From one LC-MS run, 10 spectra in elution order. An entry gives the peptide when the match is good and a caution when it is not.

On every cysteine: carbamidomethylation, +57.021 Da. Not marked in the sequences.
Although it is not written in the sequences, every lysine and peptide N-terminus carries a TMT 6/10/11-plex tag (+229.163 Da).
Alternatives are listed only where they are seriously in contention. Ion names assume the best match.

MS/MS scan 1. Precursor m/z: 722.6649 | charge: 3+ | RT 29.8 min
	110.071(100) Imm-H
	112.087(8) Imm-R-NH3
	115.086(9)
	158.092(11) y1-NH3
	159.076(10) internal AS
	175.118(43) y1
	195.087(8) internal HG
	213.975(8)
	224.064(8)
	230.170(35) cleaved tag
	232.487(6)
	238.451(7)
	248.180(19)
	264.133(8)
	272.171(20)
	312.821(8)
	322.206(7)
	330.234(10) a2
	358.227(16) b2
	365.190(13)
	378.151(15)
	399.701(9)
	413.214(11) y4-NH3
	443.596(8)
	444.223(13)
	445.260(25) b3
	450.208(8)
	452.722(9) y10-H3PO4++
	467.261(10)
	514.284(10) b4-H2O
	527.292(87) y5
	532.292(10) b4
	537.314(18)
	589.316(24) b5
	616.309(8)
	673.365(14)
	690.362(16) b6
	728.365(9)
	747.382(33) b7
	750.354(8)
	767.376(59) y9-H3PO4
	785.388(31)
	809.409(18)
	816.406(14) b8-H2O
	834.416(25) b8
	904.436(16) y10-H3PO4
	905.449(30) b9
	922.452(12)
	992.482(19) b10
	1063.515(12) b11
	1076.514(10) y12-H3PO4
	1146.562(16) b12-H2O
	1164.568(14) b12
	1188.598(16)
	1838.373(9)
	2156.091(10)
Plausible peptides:
#1 GASSGTGSASATHGGGS[Phospho]PPGTR: very likely, 90%
#2 GASSGTGSASAT[Phospho]HGGGSPPGTR: long shot, 5%
Positional isomers that this scan does not fully resolve.
Chemical formula: C80[13C]4H138N28[15N]O36P
Neutral mass: 2164.973 Da

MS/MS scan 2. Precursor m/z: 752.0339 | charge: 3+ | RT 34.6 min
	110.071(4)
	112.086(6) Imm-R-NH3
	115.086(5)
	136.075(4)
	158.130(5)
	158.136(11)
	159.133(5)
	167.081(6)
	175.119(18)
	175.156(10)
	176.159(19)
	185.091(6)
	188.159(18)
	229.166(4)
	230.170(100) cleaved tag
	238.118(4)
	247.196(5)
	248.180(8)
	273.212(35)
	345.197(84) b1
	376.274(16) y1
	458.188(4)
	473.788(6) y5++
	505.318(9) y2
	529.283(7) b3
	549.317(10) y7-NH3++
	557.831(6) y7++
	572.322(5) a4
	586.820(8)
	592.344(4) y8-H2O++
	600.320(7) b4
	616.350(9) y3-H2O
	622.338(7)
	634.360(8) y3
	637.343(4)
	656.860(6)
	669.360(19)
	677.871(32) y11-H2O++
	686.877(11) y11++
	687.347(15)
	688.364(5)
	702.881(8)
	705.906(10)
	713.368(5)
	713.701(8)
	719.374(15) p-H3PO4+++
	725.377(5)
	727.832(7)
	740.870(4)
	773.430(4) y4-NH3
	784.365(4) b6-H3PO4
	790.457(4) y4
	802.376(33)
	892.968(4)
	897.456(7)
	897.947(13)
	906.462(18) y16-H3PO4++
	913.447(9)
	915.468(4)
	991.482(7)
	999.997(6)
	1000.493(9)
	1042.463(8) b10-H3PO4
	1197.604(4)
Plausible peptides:
#1 DPSAS[Phospho]N[Deamidated]GGGSPARREEK: very likely, 85%
#2 DPSASNGGGS[Phospho]PARREEK with an M+1 precursor: long shot, 5%
Chemical formula: C83[13C]8H151N26[15N]2O36P
Neutral mass: 2253.080 Da

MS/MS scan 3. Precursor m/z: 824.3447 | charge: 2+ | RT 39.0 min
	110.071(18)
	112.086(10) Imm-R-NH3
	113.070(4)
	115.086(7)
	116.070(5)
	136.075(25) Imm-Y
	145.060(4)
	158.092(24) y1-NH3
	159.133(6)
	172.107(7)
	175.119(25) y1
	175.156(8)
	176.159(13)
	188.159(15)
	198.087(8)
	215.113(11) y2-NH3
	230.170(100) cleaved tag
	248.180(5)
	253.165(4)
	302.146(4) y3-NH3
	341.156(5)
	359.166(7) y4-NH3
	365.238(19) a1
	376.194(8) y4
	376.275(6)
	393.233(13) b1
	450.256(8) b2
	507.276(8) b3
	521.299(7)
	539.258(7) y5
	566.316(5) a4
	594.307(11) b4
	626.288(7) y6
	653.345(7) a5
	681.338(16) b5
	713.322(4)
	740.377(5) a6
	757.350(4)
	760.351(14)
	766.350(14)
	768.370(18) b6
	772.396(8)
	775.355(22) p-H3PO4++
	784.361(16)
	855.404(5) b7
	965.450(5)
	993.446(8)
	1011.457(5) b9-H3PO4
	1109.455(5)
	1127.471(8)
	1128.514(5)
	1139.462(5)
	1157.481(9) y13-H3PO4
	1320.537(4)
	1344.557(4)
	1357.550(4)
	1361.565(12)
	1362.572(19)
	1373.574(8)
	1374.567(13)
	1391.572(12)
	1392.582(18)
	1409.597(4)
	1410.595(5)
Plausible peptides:
#1 YGGSSSSS[Phospho]SYGSGR: likely, 75%
#2 YGGSSSS[Phospho]SSYGSGR: long shot, 10%
#3 YGGSSSSSS[Phospho]YGSGR: long shot, 5%
Positional isomers that this scan does not fully resolve.
Neutral mass: 1646.675 Da

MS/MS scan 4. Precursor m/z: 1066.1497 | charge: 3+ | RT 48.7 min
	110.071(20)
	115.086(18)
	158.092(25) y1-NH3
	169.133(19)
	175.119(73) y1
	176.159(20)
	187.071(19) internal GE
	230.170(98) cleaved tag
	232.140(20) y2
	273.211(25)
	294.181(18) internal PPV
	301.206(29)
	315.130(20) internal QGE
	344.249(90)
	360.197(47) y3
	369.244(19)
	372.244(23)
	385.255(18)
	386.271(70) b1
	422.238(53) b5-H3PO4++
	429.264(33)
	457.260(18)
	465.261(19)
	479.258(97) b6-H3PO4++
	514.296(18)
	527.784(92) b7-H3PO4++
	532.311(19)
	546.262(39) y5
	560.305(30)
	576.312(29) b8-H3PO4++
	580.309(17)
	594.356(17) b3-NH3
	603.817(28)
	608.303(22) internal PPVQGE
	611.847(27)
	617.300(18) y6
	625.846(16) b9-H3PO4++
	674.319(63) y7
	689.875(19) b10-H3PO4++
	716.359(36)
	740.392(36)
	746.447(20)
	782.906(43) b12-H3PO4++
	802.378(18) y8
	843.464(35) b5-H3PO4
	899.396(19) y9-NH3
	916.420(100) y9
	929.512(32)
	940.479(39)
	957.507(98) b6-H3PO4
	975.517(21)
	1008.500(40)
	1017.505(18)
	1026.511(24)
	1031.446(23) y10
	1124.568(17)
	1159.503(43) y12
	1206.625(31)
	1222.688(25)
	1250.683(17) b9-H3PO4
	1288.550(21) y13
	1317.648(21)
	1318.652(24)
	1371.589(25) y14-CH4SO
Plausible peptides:
#1 RPQYS[Phospho]NPPVQGEVM[Oxidation]EGADNQGAGEQGR: near certain, 99%
Chemical formula: C125[13C]4H204N40[15N]O50PS
Neutral mass: 3195.427 Da

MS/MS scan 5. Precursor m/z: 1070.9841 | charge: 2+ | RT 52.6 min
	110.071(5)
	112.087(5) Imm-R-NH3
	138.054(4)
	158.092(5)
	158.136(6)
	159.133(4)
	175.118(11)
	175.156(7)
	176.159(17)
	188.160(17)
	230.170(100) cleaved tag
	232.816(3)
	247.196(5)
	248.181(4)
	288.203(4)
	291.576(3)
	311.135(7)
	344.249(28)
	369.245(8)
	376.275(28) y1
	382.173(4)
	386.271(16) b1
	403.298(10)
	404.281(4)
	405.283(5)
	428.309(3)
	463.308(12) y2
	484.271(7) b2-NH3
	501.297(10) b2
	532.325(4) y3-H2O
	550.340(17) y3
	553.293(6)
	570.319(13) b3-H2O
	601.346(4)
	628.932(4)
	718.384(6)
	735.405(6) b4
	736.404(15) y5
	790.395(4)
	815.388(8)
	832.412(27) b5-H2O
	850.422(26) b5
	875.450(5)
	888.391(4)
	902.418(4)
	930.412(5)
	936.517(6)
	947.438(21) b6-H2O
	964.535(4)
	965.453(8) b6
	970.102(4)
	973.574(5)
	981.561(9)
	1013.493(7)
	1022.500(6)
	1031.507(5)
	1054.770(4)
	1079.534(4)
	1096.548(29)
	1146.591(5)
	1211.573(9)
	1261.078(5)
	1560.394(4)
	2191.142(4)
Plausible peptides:
#1 RDSFDN[Deamidated]CS[Phospho]LGESSK: likely, 75%
#2 RDS[Phospho]FDNCSLGESSK with an M+1 precursor: long shot, 10%
Neutral mass: 2139.954 Da

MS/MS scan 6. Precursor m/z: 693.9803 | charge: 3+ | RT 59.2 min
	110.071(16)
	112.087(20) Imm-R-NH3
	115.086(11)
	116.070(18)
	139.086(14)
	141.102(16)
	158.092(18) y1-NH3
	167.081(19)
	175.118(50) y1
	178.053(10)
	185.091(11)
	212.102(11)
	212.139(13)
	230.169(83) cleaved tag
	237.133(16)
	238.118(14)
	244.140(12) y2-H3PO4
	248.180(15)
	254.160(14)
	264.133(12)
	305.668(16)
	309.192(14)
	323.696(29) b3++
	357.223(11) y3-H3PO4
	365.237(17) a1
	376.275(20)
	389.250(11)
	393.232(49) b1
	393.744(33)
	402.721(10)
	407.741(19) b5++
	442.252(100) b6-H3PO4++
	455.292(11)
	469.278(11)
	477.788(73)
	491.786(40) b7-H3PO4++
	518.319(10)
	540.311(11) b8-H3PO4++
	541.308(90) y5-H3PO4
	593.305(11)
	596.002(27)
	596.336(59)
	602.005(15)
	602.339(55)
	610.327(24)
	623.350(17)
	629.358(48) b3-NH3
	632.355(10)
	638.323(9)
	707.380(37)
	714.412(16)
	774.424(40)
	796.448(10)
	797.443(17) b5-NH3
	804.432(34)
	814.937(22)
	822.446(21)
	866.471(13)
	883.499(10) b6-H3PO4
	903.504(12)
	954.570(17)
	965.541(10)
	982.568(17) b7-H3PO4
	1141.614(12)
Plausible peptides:
#1 YPRPAS[Phospho]VPPS[Phospho]PSLS[Phospho]R: very likely, 85%
#2 YPRPAS[Phospho]VPPS[Phospho]PS[Phospho]LSR: long shot, 5%
#3 YPRPAS[Phospho]VPPSPS[Phospho]LS[Phospho]R: long shot, 5%
Positional isomers that this scan does not fully resolve.
Chemical formula: C80[13C]4H138N22[15N]O32P3
Neutral mass: 2078.919 Da

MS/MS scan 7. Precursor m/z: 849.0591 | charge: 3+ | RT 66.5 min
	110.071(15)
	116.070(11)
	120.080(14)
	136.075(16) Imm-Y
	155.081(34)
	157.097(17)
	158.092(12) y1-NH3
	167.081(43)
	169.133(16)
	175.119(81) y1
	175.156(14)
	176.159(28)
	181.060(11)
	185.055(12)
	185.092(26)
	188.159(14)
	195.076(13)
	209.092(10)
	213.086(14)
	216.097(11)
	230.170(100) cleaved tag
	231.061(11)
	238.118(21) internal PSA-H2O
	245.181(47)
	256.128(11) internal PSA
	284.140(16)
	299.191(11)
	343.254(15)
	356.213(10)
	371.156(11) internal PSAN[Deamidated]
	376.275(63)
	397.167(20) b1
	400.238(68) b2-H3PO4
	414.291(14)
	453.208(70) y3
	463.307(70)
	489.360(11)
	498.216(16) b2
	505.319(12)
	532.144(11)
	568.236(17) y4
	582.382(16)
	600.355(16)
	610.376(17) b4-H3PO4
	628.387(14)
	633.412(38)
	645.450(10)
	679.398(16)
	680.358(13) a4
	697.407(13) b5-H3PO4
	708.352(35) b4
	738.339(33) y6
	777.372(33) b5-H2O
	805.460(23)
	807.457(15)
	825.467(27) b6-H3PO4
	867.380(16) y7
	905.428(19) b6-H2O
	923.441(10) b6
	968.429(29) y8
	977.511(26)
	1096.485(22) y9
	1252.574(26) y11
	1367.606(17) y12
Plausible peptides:
#1 S[Phospho]TPLSQPSAN[Deamidated]GVQTEGLDYDR: very likely, 90%
Chemical formula: C101[13C]4H167N27[15N]O43P
Neutral mass: 2544.155 Da

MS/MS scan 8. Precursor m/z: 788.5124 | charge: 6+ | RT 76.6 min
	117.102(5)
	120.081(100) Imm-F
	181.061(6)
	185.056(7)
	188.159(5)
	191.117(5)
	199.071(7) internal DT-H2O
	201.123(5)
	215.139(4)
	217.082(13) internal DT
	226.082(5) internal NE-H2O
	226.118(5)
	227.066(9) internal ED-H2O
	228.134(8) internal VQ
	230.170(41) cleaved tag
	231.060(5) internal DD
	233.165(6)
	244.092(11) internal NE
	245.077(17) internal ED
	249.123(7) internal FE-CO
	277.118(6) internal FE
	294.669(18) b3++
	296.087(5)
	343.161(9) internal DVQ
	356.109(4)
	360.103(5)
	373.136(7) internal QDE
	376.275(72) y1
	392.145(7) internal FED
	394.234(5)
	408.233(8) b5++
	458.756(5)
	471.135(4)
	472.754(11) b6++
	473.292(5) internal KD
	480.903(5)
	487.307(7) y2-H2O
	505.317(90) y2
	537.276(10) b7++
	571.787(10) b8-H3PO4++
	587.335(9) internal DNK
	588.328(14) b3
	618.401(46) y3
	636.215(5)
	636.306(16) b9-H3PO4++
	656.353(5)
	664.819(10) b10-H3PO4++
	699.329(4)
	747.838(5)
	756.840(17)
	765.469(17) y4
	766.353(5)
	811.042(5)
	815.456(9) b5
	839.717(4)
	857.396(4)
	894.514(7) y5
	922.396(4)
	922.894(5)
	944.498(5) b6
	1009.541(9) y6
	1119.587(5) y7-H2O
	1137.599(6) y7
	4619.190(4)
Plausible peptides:
#1 RSDVQEES[Phospho]EGSDTDDNKDS[Phospho]AAFEDNEVQDEFLEK with an M+1 precursor: long shot, 25%
#2 RSDVQEES[Phospho]EGSDT[Phospho]DDNKDSAAFEDNEVQDEFLEK with an M+1 precursor: long shot, 25%
#3 RSDVQEES[Phospho]EGS[Phospho]DTDDNKDSAAFEDNEVQDEFLEK with an M+1 precursor: long shot, 20%
#4 RSDVQEES[Phospho]EGSDTDDNKDS[Phospho]AAFEDN[Deamidated]EVQDEFLEK: long shot, 10%
Neutral mass: 4725.031 Da (M+1 peak)

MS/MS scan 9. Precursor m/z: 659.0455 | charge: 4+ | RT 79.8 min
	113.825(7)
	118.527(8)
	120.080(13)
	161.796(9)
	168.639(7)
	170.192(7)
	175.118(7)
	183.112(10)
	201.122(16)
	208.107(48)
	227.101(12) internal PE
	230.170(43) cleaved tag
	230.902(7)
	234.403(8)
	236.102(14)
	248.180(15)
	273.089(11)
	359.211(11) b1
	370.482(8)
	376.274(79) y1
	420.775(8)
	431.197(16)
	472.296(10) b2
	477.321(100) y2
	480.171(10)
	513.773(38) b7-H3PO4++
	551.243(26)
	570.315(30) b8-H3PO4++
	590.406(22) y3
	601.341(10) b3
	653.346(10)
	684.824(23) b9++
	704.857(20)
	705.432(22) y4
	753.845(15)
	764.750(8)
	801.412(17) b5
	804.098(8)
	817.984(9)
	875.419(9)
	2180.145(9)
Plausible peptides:
#1 ELEAERS[Phospho]LMS[Phospho]S[Phospho]PEDLTK: near certain, 98%
Chemical formula: C96[13C]8H178N23[15N]2O45P3S
Neutral mass: 2632.153 Da

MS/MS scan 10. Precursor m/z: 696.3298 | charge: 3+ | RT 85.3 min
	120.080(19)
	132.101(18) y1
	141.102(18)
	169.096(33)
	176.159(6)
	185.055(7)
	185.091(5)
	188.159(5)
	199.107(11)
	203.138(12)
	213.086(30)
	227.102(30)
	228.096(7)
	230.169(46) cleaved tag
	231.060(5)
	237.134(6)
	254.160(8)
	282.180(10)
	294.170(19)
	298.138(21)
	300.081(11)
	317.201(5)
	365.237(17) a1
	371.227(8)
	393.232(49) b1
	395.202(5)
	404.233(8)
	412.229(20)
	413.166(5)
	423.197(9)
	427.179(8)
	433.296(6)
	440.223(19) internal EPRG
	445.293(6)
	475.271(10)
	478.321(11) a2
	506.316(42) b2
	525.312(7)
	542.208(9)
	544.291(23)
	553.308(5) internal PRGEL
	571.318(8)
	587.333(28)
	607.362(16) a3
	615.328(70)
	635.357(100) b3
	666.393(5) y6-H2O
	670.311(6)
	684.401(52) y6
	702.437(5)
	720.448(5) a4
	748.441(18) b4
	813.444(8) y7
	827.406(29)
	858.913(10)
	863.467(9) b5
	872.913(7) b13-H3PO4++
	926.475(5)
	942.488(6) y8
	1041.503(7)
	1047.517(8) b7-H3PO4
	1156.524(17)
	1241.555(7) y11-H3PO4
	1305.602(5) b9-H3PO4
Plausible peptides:
#1 YIEIDS[Phospho]DEEPRGELL: near certain, 99%
Chemical formula: C85[13C]4H141N19[15N]O35P
Neutral mass: 2085.968 Da

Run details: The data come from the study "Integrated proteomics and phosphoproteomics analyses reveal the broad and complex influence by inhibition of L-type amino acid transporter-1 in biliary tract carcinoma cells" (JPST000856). The specimen is from Homo sapiens. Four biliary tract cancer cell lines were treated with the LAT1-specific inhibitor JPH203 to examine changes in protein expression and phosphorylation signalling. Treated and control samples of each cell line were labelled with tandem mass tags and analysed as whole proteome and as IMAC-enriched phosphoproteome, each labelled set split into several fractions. Conditions of this sample: strain: KKU-100; material: biliary tract cancer cells; extract: IMAC phosphopeptide enrichment. The protein sample was treated with trypsin for digestion. MS/MS acquired on Q Exactive.